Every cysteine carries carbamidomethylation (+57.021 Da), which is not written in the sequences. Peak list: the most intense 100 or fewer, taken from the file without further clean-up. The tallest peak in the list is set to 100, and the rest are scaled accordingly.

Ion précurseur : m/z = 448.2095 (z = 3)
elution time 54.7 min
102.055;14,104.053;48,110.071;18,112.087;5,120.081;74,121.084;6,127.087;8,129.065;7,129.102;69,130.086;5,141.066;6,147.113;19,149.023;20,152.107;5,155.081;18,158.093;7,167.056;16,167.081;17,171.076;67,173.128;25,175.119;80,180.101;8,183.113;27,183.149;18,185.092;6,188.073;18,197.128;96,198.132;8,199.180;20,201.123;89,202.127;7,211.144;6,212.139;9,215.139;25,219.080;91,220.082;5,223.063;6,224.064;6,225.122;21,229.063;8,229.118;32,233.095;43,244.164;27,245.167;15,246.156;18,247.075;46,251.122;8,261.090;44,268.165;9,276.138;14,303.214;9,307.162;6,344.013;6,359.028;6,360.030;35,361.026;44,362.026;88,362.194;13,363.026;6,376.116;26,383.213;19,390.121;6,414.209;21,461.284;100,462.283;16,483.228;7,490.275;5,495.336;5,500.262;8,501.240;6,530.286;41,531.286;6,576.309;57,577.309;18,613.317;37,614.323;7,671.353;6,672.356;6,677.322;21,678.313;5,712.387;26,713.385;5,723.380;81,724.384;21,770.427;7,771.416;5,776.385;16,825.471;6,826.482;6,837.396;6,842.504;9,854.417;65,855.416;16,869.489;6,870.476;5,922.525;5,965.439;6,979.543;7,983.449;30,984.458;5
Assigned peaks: y1 175.119; y2 303.214; y4 461.284; y5 576.309; y6 723.380; y6++ 362.194; y7 854.417; y8 983.449; b2 229.118; y1-NH3 158.093; y7-NH3 837.396; y8-H2O 965.439; y8-H2O++ 483.228; a2 201.123; internal-DME 376.116; imm E 102.055; imm M 104.053; imm R-NH3 112.087; imm F 120.081; imm F isotope 121.084; a2 isotope 202.127; y4 isotope 462.283; y5 isotope 577.309; y6 isotope 724.384; y7 isotope 855.416; y8 isotope 984.458
Putative peptide: IDMEMFDGTKR
Match probability: 0.99
Chemical formula: C56H91N15O19S2; Calculated monoisotopic mass: 1341.6057 Da; Precursor mass error: +0.7 ppm; Intensity explained: 38%; Taxon: Dreissena polymorpha

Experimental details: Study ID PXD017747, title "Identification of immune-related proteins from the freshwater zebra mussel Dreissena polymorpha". In terms of species, the sample is from Dreissena polymorpha. For digestion, trypsin was used. MS instrument: Q Exactive HF.